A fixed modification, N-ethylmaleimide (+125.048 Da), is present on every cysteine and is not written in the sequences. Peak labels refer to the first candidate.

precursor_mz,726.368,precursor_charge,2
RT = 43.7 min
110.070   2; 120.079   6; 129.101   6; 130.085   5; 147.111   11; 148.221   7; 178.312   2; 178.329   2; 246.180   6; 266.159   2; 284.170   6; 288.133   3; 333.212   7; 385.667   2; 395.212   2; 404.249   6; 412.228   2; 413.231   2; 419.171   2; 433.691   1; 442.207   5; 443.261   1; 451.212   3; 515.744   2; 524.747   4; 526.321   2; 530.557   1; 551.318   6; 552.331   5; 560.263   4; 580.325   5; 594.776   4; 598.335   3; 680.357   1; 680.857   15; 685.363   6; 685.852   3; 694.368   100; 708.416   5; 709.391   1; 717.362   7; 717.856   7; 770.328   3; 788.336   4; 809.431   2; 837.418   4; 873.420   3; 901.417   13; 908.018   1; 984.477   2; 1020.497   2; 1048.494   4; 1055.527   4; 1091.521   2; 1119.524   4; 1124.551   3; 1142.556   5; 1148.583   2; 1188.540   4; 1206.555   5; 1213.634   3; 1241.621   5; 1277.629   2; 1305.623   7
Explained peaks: 694.37 parent-CH4SO^2+ | 901.42 b_8 | 147.11 y_1 | 1305.62 b_12 | 333.21 y_3 | 717.86 parent-NH3^2+ | 717.36 parent-H2O^2+ | 404.25 y_4 | 120.08 imm. F | 551.32 y_5 | 129.10 y_1-H2O | 246.18 y_2 | 1206.56 b_11 | 442.21 b_8-H2O^2+ | 1142.56 b_11-CH4SO | 1241.62 b_12-CH4SO | 130.09 y_1-NH3 | 594.78 b_11-H2O^2+ | 524.75 b_9^2+ | 560.26 b_10^2+ | 1048.49 b_9 | 837.42 b_8-CH4SO | 1188.54 b_11-H2O | 1055.53 b_10-CH4SO | 1119.52 b_10 | 788.34 b_7 | 770.33 b_7-H2O | 873.42 a_8 | 451.21 b_8^2+ | 385.67 b_7-H2O^2+ | 1277.63 a_12 | 1148.58 y_11 | 419.17 b_3 | 1091.52 a_10 | 515.74 b_9-H2O^2+ | 1020.50 a_9
Peptide: M[Oxidation]RDNGPTIFASVK
Probability: 0.99
Alternative assignments: none close
Modified residues: oxidation on M1 | Formula: C62H102N18O20S | Calculated monoisotopic mass: 1450.7238 Da | Intensity explained: 74% | Bond coverage: 8 of 12 | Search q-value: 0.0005 | Precursor neutral mass: 1450.721 Da

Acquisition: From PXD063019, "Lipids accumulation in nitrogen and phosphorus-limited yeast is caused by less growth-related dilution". The study's record names Yarrowia lipolytica and Rhodotorula toruloides. Sample details: strain: IFO0880; material: cells; method: label-free data-dependent acquisition, Orbitrap Fusion Lumos. Protein digestion was performed with trypsin. MS2 fragmentation method: HCD.